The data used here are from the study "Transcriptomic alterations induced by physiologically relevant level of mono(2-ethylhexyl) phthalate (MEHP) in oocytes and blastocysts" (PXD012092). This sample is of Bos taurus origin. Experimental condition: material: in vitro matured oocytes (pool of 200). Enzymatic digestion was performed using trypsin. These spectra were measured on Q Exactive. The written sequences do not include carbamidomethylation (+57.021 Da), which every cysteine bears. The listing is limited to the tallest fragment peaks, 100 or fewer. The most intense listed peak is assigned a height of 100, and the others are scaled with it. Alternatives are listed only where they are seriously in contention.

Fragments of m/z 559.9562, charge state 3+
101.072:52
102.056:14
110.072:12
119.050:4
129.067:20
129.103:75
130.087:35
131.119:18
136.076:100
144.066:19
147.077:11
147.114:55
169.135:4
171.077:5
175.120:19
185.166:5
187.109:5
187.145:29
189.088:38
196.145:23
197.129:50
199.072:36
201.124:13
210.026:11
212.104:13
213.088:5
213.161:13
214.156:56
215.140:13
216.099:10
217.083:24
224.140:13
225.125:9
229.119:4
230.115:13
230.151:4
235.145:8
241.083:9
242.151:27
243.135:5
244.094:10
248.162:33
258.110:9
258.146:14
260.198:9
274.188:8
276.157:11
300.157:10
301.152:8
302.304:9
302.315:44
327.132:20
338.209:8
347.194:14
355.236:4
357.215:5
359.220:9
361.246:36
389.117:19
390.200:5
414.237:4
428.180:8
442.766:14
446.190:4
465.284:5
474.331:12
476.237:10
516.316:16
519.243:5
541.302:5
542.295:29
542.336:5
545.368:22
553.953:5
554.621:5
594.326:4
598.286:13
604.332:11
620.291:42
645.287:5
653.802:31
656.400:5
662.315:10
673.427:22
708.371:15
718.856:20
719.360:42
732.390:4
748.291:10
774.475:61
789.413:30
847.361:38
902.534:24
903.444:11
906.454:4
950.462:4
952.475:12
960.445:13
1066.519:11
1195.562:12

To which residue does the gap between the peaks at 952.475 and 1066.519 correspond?
Delta = 114.044; match: asparagine (N) (residue mass 114.043).

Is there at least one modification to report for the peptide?
None to report.

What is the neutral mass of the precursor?
1676.847 Da, found by subtracting 1.00728 from the m/z and multiplying the difference by 3.

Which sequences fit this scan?
QILQENYGQKEAEK
Confidence: 0.99
Also possible: none in contention

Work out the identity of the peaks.
136.076 → immonium Y
129.103 → y1-H2O
214.156 → a2
147.114 → y1
101.072 → a1
130.087 → y1-NH3
653.802 → y11-NH3++
789.413 → y7
242.151 → b2
718.856 → y12++
708.371 → b6-H2O
258.146 → y2-H2O
102.056 → immonium E
347.194 → y3
224.140 → b2-H2O
598.286 → y10++
952.475 → y8
1195.562 → y10
276.157 → y2
604.332 → y5
1066.519 → y9
476.237 → y4
662.315 → y11++
225.125 → b2-NH3
338.209 → b3-NH3
465.284 → b4-H2O
553.953 → precursor-H2O+++
355.236 → b3
732.390 → y6
594.326 → b5-H2O

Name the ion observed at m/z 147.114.
m/z: 147.114 | Ion: y1 | Description: the last residue (K), charge 1+

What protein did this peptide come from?
Farnesyl pyrophosphate synthase (FDPS, Q8WMY2), residues 284 to 297.